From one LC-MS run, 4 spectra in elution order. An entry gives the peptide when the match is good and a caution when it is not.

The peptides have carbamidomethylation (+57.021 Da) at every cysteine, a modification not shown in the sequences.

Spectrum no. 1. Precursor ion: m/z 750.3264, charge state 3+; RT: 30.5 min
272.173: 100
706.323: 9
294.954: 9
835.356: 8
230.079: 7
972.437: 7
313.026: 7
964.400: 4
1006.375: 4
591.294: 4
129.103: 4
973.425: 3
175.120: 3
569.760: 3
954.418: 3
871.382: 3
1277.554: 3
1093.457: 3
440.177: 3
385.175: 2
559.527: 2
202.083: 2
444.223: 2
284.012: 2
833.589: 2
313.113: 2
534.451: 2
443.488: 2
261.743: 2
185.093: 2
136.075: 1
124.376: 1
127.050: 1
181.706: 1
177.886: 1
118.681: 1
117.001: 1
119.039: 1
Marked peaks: 175.120 y1 +R, 272.173 y2 +P, 444.223 y4 +GD, 591.294 y5 +F, 706.323 y6 +D, 835.356 y7 +E, 964.400 y8 +E, 1093.457 y9 +E, 1277.554 y11 +PS, 230.079 b2 +ND, 871.382 b8, 972.437 b9 +T, 313.113 b3-18, 954.418 b9-18, 569.760 b11-18^2+, 202.083 a2, 185.093 int PS, 385.175 int PADT
Leading candidate: NDTEKPADTPSEEEDFGDPR (near certain, 99%)

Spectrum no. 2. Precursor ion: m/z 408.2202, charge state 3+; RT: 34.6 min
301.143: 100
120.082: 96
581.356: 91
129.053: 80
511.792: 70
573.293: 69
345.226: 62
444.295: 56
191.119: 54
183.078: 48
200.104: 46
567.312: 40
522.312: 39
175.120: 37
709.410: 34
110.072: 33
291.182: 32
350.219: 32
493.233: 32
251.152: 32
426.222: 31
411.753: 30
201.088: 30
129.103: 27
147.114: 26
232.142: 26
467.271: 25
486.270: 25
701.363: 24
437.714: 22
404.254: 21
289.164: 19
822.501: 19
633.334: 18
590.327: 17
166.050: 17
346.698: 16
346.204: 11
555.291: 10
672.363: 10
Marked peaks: 175.120 y1 +R, 232.142 y2 +G, 345.226 y3 +L, 444.295 y4 +V, 581.356 y5 +H, 291.182 y5^2+, 709.410 y6 +Q, 822.501 y7 +L, 411.753 y7^2+, 511.792 y9^2+ +AE, 200.104 b2 +AQ, 346.698 y6-17^2+, 467.271 y8-18^2+, 567.312 y10-17^2+, 183.078 b2-17, 201.088 int AE, 350.219 int HVL, 110.072 Imm-H
Leading candidate: AQAELQHVLGR at M+1 (likely, 70%); or AQ(+0.98)AELQHVLGR (long shot, 15%)
Deamidation and a 13C precursor both add about 1 Da.

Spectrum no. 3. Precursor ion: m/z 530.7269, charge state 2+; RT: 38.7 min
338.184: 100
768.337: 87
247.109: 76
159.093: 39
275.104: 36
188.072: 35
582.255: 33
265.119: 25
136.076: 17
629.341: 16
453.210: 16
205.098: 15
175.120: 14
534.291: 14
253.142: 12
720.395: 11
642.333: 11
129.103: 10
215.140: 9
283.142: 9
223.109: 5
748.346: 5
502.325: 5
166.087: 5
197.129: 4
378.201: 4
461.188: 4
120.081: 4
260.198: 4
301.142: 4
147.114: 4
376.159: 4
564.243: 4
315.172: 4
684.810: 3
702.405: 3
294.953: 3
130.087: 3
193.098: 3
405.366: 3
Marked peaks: 175.120 y1 +R, 338.184 y2 +Y, 453.210 y3 +D, 582.255 y4 +E, 768.337 y5 +W, 564.243 y4-18, 376.159 y5-17^2+, 275.104 b2-18, 461.188 b3-18, 265.119 a2, 136.076 Imm-Y, 159.093 Imm-W
Leading candidate: (+42.01)-SYWEDYR (near certain, 99%)

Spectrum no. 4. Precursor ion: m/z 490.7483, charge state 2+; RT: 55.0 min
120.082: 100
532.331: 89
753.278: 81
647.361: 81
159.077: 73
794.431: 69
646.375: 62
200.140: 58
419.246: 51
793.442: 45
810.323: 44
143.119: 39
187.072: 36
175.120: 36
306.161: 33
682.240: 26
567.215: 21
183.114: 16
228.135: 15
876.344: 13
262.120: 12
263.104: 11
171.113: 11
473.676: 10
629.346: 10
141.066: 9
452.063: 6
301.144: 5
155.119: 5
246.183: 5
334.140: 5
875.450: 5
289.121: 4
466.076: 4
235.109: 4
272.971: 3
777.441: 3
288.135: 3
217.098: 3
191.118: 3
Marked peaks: 175.120 y1 +R, 306.161 y2 +M, 419.246 y3 +L, 532.331 y4 +L, 647.361 y5 +N(+0.98), 794.431 y6 +F, 187.072 b2 +DA, 334.140 b3 +F, 159.077 a2, 235.109 int FN(+0.98)-28, 263.104 int FN(+0.98), 120.082 Imm-F
Leading candidate: DAFN(+0.98)LLMR (very likely, 95%)

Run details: Sample organism: Homo sapiens. The peptides result from digestion with trypsin. Fragment ions were generated by HCD.